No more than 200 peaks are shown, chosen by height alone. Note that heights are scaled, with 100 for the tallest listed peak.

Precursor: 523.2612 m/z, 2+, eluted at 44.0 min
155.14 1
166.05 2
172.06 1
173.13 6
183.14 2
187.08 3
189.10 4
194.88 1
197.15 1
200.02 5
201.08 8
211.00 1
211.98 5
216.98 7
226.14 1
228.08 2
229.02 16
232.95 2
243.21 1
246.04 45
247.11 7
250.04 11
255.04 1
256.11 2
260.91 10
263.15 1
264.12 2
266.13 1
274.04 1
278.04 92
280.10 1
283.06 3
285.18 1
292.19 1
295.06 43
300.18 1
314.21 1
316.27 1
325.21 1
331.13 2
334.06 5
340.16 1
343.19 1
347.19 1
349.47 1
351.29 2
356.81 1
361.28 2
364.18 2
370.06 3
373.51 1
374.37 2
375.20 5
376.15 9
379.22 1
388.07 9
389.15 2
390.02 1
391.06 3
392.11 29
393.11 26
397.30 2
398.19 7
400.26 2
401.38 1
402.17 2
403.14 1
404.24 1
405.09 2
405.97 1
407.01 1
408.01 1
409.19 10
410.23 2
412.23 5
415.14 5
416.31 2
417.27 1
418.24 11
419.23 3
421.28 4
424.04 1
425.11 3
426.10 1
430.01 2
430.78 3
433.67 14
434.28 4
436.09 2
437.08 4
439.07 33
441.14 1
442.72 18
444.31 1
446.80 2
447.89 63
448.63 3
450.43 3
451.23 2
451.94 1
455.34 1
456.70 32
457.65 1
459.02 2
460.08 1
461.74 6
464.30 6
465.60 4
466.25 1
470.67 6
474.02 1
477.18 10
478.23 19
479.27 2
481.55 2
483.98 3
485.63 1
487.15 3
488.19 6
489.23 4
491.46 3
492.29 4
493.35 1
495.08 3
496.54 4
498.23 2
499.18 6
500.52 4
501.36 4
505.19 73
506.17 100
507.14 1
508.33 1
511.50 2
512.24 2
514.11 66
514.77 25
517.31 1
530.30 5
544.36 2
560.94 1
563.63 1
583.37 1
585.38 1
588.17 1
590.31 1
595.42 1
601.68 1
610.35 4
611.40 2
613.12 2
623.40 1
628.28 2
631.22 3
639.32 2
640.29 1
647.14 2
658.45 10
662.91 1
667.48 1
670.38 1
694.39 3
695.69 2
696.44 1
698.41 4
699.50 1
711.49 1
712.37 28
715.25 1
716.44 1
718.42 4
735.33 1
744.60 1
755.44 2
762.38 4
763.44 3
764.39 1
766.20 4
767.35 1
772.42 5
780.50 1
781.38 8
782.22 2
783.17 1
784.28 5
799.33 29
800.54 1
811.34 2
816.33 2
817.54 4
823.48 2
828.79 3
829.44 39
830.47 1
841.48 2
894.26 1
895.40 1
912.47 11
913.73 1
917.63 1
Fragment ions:
247.11	y2 +LD
334.06	y3 +S
530.30	y5 +PV
658.45	y6 +K
772.42	y7 +N
829.44	y8 +G
388.07	b4
712.37	b7 +KPV
799.33	b8 +S
912.47	b9 +L
229.02	y2-H2O
512.24	y5-H2O
370.06	b4-H2O
498.23	b5-H2O
499.18	b5-NH3
694.39	b7-H2O
781.38	b8-H2O
189.10	a2
246.04	a3
456.70	b9++ or y9-H2O++
514.11	precursor-H2O++
389.15	b4 isotope
782.22	b8-H2O isotope
830.47	y8 isotope
Peptide candidates:
- DTGNKPVSLD [99%]
PTMs: none | Elemental formula: C43H72N12O18 | Mass error: -0.9 ppm | Matched intensity: 27%

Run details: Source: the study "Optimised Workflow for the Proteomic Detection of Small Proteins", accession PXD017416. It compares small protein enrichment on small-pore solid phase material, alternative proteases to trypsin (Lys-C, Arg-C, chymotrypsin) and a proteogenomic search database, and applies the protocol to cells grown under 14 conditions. Sample conditions: organism: Bacillus subtilis; strain: 168 trp+; material: cells; extract: Arg-C digest; method: LTQ Orbitrap Elite, CID. The protease used was trypsin. Fragmentation = CID. Expect fragment mass errors of up to 0.5 m/z.